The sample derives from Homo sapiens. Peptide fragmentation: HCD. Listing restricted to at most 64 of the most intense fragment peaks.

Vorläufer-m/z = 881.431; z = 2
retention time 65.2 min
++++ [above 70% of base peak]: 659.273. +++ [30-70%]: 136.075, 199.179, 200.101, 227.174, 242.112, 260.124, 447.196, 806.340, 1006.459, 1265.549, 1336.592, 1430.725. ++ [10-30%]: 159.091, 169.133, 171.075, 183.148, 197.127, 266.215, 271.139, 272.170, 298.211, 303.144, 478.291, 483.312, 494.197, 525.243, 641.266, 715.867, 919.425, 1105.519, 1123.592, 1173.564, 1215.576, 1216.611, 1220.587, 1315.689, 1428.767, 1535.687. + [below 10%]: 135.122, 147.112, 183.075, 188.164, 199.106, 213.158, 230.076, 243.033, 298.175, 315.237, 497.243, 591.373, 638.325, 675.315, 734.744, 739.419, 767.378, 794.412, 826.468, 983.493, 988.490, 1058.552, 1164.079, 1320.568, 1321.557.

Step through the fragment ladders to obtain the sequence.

The precursor appears at m/z 881.431 with charge 2+; its neutral mass is 1760.847 Da.

The y series is read from the C-terminus and starts from water plus a proton (19.018):
y2 303.144: +284.126 = maybe F + H; order not shown
y4 447.196: +144.052 = maybe G + S; order not shown
y6 659.273: +212.077 = maybe D + P; order not shown
y7 806.340: +147.067 = F
y8 919.425: +113.085 = L/I
y9 1006.459: +87.034 = S
y10 1105.519: +99.060 = V
y11 1265.549: +160.030 = C(+57.02)
y12 1336.592: +71.043 = A
y14 1535.687: +199.095 = maybe A + Q; order not shown
What is left from the last y ion to MH+: 226.17 = tentatively L/I + L/I

Stepping through the b ions from the N-terminus, beginning from a proton (1.007):
b2 227.174: +226.167 = tentatively L/I + L/I
b3 298.211: +71.037 = A

Joining the ladders at b 298.211 and y 1336.592: 128.06 = Q

These singly charged ions give only part of the sequence: [226.167 Da]AQAC[Carbamidomethyl]VSLF[212.077 Da][144.052 Da][284.126 Da]. Read L as L or I.

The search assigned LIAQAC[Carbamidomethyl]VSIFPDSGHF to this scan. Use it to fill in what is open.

226.167 = LI (calculated 226.168)
212.077 = PD (calculated 212.080)
144.052 = SG (calculated 144.053)
284.126 = HF (calculated 284.127)
The whole peptide comes to 1760.856 Da, against 1760.847 measured.

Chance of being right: 0.99
Marked peaks: 659.273: y6 | 806.340: y7 | 1006.459: y9 | 199.179: a2 | 227.174: b2 | 200.101: int(AQ) | 1336.592: y12 | 1265.549: y11 | 447.196: y4 | 303.144: y2 | 494.197: int(PDSGH) | 298.211: b3 | 1105.519: y10 | 919.425: y8 | 641.266: y6-H2O | 1535.687: y14 | 271.139: int(AQA)